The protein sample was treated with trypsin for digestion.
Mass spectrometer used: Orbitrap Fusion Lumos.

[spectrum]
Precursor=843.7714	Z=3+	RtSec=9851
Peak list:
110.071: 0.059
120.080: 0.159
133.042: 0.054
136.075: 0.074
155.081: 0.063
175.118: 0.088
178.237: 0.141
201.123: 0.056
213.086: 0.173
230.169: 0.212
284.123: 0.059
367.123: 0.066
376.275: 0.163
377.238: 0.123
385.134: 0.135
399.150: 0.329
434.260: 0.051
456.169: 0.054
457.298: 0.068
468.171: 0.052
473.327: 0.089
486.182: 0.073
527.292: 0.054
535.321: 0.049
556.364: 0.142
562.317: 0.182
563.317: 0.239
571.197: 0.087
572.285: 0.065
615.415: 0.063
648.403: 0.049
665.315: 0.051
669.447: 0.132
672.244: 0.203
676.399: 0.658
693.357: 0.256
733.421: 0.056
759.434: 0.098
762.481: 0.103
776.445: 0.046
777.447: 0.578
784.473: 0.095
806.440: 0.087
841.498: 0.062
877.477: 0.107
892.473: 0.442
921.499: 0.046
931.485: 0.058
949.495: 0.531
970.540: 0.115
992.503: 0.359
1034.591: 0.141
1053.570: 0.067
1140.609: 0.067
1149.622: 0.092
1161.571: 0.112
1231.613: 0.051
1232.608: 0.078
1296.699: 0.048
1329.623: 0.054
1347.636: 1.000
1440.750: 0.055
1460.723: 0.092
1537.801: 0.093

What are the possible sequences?
1. [+229.1629]-GFQMLADPGSFDSNAFTLLLR (very strong, 98%)

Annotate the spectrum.
120.080: immonium F, 175.118: y1, 230.169: whole tag, 284.123: internal ADP, 434.260: b2, 562.317: b3, 615.415: y5, 693.357: b4, 762.481: y6, 806.440: b5, 877.477: b6, 992.503: b7, 1034.591: y9, 1149.622: y10, 1296.699: y11, 1440.750: y13, 1537.801: y14

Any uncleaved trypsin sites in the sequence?
There are none.

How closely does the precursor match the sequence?
The computed m/z is 843.7718; the error is therefore -0.5 ppm.

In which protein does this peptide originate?
COMM domain-containing protein 3 (NFE2L3, A0ABI7YEE0), residues 146 to 166.